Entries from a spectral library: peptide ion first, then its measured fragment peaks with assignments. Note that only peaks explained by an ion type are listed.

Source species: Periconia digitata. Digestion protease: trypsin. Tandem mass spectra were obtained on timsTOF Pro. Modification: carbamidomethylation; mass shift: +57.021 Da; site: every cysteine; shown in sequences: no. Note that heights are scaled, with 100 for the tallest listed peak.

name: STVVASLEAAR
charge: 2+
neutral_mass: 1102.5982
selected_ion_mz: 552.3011
mzs: [717.383,816.452,646.348,915.520,270.143,559.316,387.220,628.334,446.232,288.151,699.372]
intensities: [100,82,44,24,11,11,5,5,5,4,4]
assignment: ["y7","y8","y6","y9","b3-H2O","y5","b4","y6-H2O","y4","b3","y7-H2O"]
Confidence: 99%